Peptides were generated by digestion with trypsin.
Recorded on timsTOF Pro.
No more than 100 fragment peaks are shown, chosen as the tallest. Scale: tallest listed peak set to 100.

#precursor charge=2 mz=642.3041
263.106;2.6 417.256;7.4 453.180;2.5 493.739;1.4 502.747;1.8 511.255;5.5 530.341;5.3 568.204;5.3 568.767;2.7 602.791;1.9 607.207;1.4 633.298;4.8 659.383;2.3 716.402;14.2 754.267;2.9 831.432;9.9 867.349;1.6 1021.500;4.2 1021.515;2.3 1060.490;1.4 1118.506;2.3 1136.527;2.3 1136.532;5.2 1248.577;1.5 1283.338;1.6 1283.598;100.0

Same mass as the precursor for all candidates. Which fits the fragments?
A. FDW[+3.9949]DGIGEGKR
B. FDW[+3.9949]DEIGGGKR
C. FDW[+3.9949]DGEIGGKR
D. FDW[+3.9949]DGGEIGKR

The answer is C.

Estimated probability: 90%
Explained peaks:
ion	m/z
y4	417.256
b3	453.180
y9-NH3 2+	502.747
y9 2+	511.255
y5	530.341
b4	568.204
y10 2+	568.767
prec-H2O 2+	633.298
y6	659.383
y7	716.402
b6	754.267
y8	831.432
b7	867.349
y9	1021.500
y10	1136.532
prec	1283.598